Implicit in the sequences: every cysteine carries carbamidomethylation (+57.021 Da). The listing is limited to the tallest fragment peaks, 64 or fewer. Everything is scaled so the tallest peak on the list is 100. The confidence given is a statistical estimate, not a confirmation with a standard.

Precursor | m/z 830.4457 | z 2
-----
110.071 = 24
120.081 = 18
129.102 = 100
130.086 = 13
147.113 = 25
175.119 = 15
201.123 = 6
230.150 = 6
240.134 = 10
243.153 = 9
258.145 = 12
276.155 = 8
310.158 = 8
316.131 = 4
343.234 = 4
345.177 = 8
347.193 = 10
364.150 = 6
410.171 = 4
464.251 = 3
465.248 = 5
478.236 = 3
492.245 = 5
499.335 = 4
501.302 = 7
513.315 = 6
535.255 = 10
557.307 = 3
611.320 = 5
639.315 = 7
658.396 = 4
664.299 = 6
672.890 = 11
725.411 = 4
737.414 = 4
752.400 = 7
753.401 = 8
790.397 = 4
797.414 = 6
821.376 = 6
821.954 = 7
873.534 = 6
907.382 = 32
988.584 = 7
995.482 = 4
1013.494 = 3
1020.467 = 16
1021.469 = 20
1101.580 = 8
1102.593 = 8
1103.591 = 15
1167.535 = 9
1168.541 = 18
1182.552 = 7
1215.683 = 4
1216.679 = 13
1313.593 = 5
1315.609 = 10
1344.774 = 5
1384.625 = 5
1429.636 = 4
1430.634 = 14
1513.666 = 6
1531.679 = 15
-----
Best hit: WEKLDN[Deamidated]FINRPVK
Confidence in the match: 95%
Elemental formula: C77H118N20O21; Calculated monoisotopic mass: 1658.8780 Da; Cleavages seen: 8 of 12; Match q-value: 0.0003; Taxon: Escherichia coli; Measured neutral mass: 1658.877 Da
Peak labels: y1 at 147.113 | y3 at 343.234 | y4 at 499.335 | y7 at 873.534 | y9 at 1103.591 | y10 at 1216.679 | y11 at 1344.774 | y11^2 at 672.890 | y12^2 at 737.414 | b2 at 316.131 | b4 at 557.307 | y1-18 at 129.102 | y1-17 at 130.086 | Imm-F at 120.081

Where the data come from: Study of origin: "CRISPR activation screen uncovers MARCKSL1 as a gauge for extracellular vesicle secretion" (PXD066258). Taxon: Homo sapiens. The peptides come from proteins digested with trypsin. Fragmentation | HCD.